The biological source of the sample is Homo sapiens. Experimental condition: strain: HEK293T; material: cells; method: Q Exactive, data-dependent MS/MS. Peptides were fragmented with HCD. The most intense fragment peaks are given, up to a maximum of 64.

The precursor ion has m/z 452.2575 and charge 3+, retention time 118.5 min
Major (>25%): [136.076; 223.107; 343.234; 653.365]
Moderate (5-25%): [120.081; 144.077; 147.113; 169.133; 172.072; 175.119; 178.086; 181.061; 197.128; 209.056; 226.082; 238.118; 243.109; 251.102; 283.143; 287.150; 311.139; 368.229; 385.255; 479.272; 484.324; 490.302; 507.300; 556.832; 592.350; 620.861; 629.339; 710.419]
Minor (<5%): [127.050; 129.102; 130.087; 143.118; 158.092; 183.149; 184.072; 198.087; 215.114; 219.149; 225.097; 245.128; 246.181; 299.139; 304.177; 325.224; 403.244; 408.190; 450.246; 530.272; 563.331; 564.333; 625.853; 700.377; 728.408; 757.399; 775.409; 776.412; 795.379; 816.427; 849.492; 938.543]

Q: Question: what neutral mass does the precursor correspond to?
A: It comes to 1353.751 Da, via (m/z − 1.00728) × 3.

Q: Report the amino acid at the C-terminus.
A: Arginine (R).

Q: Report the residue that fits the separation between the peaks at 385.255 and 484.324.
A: The spacing comes out at 99.069. That corresponds to valine (V), residue mass 99.068.

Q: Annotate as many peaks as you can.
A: 175.12: y1+, 385.26: y3+, 484.32: y4+, 710.42: y6+, 507.30: y8++, 556.83: y9++, 592.35: y10++, 620.86: y11++, 172.07: b2+, 243.11: b3+, 158.09: y1-NH3+, 368.23: y3-NH3+, 849.49: y7-NH3+, 225.10: b3-H2O+, 226.08: b3-NH3+, 144.08: a2+, 215.11: a3+, 403.24: int(VFR), 530.27: int(FRPE), 120.08: imm F

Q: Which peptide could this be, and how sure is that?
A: NGAVFRPEVPLR
Probability: 0.99

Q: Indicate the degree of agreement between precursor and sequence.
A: The expected m/z is 452.2578, making the error -0.8 ppm.